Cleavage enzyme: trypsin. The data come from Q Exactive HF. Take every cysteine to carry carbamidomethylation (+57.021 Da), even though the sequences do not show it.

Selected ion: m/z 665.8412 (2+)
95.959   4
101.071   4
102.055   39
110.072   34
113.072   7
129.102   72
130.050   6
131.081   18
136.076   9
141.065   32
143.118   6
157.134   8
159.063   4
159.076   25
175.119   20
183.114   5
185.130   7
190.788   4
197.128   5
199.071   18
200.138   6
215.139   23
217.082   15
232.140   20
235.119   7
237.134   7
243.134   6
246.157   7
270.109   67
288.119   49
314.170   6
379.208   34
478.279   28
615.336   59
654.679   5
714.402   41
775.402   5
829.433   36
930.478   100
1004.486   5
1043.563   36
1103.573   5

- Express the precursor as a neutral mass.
  1329.668 Da, the result of (m/z minus 1.00728) times 2.

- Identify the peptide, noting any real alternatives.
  {"ASEITDVHVFGR": "firm"}

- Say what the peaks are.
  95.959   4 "unassigned"
101.071   4 "unassigned"
102.055   39 "Imm-E"
110.072   34 "Imm-H"
113.072   7 "unassigned"
129.102   72 "unassigned"
130.050   6 "unassigned"
131.081   18 "a(2)+"
136.076   9 "unassigned"
141.065   32 "b(2)-H2O+"
143.118   6 "unassigned"
157.134   8 "unassigned"
159.063   4 "unassigned"
159.076   25 "b(2)+"
175.119   20 "y(1)+"
183.114   5 "unassigned"
185.130   7 "unassigned"
190.788   4 "unassigned"
197.128   5 "int. IT-H2O"
199.071   18 "int. SE-H2O"
200.138   6 "unassigned"
215.139   23 "int. IT"
217.082   15 "int. SE"
232.140   20 "y(2)+"
235.119   7 "unassigned"
237.134   7 "int. VH"
243.134   6 "int. EI"
246.157   7 "unassigned"
270.109   67 "b(3)-H2O+"
288.119   49 "b(3)+"
314.170   6 "unassigned"
379.208   34 "y(3)+"
478.279   28 "y(4)+"
615.336   59 "y(5)+"
654.679   5 "unassigned"
714.402   41 "y(6)+"
775.402   5 "unassigned"
829.433   36 "y(7)+"
930.478   100 "y(8)+"
1004.486   5 "unassigned"
1043.563   36 "y(9)+"
1103.573   5 "unassigned"

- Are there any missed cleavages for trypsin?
  No site was missed.

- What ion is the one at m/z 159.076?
  m/z 159.076 is identified as b(2)+, representing the first 2 residues (AS), charge 1+.

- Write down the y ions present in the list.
  y1, y2, y3, y4, y5, y6, y7, y8 and y9.

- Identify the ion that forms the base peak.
  The ion at m/z 930.478 is y(8)+, corresponding to the last 8 residues (TDVHVFGR), charge 1+.